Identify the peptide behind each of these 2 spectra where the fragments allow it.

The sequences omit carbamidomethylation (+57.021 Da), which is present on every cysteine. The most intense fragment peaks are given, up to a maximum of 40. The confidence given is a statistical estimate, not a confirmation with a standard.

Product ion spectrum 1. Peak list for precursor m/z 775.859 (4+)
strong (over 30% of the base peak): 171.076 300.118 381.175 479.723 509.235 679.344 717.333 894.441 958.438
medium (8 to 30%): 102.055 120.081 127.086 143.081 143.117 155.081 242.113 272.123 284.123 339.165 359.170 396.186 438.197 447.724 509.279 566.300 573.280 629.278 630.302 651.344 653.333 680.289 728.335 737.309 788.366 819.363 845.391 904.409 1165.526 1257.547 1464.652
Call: GLP[Oxidation]GPP[Oxidation]GAP[Oxidation]GPQGFQGPPGEP[Oxidation]GEP[Oxidation]GASGPM[Oxidation]GPR - long shot, 35%; or none of these - likely, 65%
Matched peaks: 479.723 -> y10 2+, 958.438 -> y10, 171.076 -> internal P[Oxidation]G, 300.118 -> internal GEP[Oxidation], 509.235 -> internal P[Oxidation]GPP[Oxidation]GA, 894.441 -> y10-CH4SO, 717.333 -> y7, 679.344 -> b8, 381.175 -> internal P[Oxidation]GPP[Oxidation], 630.302 -> y6, 438.197 -> internal P[Oxidation]GPP[Oxidation]G, 819.363 -> y17 2+, 573.280 -> y5, 242.113 -> internal P[Oxidation]GA, 143.081 -> internal P[Oxidation]G-CO, 447.724 -> y10-CH4SO 2+, 396.186 -> internal P[Oxidation]GPQ, 120.081 -> imm. F, 845.391 -> y9, 653.333 -> y7-CH4SO, 788.366 -> y8, 651.344 -> a8, 629.278 -> y13 2+, 1257.547 -> y13, 155.081 -> internal GP, 509.279 -> y5-CH4SO, 284.123 -> internal PGE, 566.300 -> y6-CH4SO, 143.117 -> a2, 127.086 -> internal GP-CO, 359.170 -> y7 2+, 339.165 -> internal PP[Oxidation]GA, 102.055 -> imm. E

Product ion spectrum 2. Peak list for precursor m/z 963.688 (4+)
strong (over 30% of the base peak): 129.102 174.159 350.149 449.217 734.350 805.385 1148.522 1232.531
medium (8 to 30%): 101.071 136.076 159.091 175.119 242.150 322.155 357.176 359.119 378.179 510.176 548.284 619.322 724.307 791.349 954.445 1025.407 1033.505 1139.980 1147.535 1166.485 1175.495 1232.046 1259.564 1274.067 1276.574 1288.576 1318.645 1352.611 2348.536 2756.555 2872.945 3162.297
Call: YWCNDGKTPGAVNACHLSCSALLQDN[Deamidated]IADAVACAK - very likely, 85%; or none of these - long shot, 15%
Molecular formula: C161H251N47O55S4; Intensity explained: 74%; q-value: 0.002; Protein's organism: Homo sapiens; Residues whose order the peaks leave open: Y1-W2, N4-T8, P9-L17, S18-S20, N26-I27, C33-K35
Matched peaks: 805.385 -> y8, 129.102 -> y1-H2O, 1148.522 -> y11, 734.350 -> y7, 449.217 -> y4, 350.149 -> b2, 378.179 -> y3, 136.076 -> imm. Y, 322.155 -> a2, 357.176 -> internal LQD, 359.119 -> internal QDN[Deamidated], 548.284 -> y5, 619.322 -> y6, 1175.495 -> b21 2+, 1232.046 -> b22 2+, 101.071 -> imm. Q, 1276.574 -> y12, 1259.564 -> y12-NH3, 242.150 -> internal LQ, 510.176 -> b3, 1352.611 -> b24 2+, 1166.485 -> b21-H2O 2+, 1033.505 -> y10, 1288.576 -> b23 2+, 1025.407 -> b8, 159.091 -> imm. W, 1139.980 -> b20 2+, 954.445 -> y18 2+

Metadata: organism=Homo sapiens. Sample conditions: material: ancient dental calculus. Digestion was done with trypsin.